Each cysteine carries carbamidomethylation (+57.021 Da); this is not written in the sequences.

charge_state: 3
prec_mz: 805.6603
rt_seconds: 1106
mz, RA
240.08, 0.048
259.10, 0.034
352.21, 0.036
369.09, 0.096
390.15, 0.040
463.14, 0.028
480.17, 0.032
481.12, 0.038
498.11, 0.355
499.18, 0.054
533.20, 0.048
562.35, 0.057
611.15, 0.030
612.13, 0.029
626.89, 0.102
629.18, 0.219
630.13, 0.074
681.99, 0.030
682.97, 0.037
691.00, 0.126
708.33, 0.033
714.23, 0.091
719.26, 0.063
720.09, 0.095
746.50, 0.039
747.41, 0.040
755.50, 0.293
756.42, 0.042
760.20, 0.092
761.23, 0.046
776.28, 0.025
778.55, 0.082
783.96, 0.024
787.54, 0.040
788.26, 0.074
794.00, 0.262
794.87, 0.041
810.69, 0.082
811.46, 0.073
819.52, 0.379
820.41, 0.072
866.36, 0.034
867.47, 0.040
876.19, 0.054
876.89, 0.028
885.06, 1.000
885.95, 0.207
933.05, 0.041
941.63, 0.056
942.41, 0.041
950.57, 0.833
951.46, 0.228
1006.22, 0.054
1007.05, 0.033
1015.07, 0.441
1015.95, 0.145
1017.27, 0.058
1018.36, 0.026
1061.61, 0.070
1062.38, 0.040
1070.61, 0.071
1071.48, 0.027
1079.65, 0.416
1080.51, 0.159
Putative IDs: {"EQEEMMQEQEEKM[Oxidation]GEQEEK": "high, 99%"}
Modifications: oxidation on M13
Elemental formula: C94H151N25O43S3
Matched intensity: 58%
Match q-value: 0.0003
Observed mass: 2413.959 Da
Ion assignments: b2-H2O at 240.08; b3-H2O at 369.09; y4 at 533.20; y9^2 at 562.35; y10^2 at 626.89; b5-H2O at 629.18; y11^2 at 691.00; y6 at 719.26; y17^3 at 720.09; y12^2 at 755.50; b6-H2O at 760.20; y13-H2O^2 or y13-NH3^2 at 810.69; y13^2 at 819.52; y7 at 866.36; y14^2 at 885.06; y15^2 at 950.57; y16^2 at 1015.07; y17^2 at 1079.65

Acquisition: Synthetic tryptic peptide pools, 1 h LC gradient, Orbitrap Fusion Lumos, DDA with HCD, ion trap CID, ETD fragmentation methods. Recorded for this sample: run type: standard; material: synthetic tryptic peptide pool. Which fragmentation method? CID. Fragments were measured at unit resolution, so match them within 0.5 m/z. No biological sample was used; the peptides were synthesised.